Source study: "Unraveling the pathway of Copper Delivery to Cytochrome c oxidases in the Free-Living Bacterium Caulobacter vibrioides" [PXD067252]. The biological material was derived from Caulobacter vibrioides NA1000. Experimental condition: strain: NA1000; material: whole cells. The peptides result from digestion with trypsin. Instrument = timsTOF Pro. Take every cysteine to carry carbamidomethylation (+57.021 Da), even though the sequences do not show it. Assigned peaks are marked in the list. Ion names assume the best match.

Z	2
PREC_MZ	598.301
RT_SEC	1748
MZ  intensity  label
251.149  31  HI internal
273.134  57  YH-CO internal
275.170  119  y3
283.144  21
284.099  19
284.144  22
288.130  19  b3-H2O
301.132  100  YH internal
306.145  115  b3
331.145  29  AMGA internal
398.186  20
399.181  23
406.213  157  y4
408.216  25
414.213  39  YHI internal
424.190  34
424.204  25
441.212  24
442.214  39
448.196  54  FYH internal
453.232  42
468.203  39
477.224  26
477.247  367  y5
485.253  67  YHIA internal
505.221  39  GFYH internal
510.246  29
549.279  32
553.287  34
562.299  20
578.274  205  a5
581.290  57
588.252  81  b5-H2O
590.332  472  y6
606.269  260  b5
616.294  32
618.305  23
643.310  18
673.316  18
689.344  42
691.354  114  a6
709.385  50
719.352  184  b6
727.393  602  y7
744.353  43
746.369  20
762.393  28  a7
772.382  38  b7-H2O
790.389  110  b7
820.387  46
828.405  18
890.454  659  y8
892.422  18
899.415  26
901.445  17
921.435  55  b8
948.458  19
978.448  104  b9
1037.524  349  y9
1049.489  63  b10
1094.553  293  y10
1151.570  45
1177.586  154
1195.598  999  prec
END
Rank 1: TGFYHIAMGAK [99%]
Molecular formula: C55H82N14O14S
Calculated monoisotopic mass: 1194.5856 Da
Intensity explained: 84%
Backbone bonds with an ion: 10 of 10
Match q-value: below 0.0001
Species: Caulobacter vibrioides
Stretches of unproven order: none